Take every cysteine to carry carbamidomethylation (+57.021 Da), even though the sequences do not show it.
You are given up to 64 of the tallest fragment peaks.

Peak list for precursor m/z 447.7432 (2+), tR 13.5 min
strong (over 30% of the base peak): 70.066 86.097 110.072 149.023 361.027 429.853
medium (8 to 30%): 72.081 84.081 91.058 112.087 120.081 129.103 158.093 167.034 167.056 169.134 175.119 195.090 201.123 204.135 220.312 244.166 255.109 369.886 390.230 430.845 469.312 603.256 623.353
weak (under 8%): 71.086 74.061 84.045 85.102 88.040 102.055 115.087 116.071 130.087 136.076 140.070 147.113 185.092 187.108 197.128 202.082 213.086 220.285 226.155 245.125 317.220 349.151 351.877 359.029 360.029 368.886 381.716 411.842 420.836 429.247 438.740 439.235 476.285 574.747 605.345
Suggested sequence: RFESISR, about even, 60%
Neutral mass: 893.472 Da
What each peak is: 84.045 Imm-E-H2O, 86.097 Imm-L/I, 102.055 Imm-E, 112.087 Imm-R-NH3, 120.081 Imm-F, 158.093 y_1-NH3, 175.119 y_1, 245.125 y_2-NH3, 438.740 precursor-H2O^2, 439.235 precursor-NH3^2

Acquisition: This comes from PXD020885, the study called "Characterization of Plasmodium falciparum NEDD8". Taxonomy: Saccharomyces cerevisiae. The sample: strain: BY4741; material: anti-HA immunoprecipitate of cell lysate; genotype: rub1 deletion expressing HA-tagged P. falciparum NEDD8; treatment: anti-HA immunoprecipitation; medium: YPD; extract: in-gel tryptic digest. Protease used: trypsin. Mass spectrometer: Q Exactive HF. Fragmentation method: HCD.